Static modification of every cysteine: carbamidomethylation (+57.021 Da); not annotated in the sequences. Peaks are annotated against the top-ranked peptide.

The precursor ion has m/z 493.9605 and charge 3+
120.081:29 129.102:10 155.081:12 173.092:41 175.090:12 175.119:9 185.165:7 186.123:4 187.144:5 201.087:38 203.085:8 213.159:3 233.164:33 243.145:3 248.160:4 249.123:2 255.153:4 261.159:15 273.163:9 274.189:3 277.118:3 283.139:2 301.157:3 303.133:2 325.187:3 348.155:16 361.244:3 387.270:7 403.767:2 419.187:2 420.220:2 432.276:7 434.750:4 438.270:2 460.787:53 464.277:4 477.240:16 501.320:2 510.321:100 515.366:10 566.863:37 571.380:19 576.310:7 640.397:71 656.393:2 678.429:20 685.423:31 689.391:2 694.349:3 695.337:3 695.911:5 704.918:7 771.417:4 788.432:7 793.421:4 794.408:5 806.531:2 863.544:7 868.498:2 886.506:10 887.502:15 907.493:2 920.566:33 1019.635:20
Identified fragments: 120.081 immonium F, 173.092 a(2)+, 175.119 y(1)+, 185.165 internal-IV-CO, 186.123 internal-GK, 201.087 b(2)+, 213.159 internal-IV, 233.164 internal-FI-CO, 243.145 internal-GGK, 249.123 internal-EF-CO, 261.159 internal-FI, 274.189 y(2)+, 277.118 internal-EF, 348.155 b(3)+, 387.270 y(3)+, 403.767 y(6)++, 432.276 y(7)++, 460.787 y(8)++, 510.321 y(9)++, 515.366 y(4)+, 566.863 y(10)++, 640.397 y(11)++, 678.429 y(5)+, 695.911 y(12)-H2O++, 704.918 y(12)++, 806.531 y(6)+, 863.544 y(7)+, 920.566 y(8)+, 1019.635 y(9)+
Ranked matches:
- AEFIVGGKYKLVR (prob. 0.99)
Mods: none
Monoisotopic mass: 1478.8609 Da
Precursor mass error: -0.9 ppm
Intensity explained: 72%
Cleavages seen: 12 of 12
Protein match: Casein kinase I isoform alpha (CSNK1A1, P48729)
Protein's organism: Homo sapiens
Residues the ladder does not order: none

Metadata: Source species: Homo sapiens. For digestion, trypsin was used. The technique used to fragment the peptides was HCD.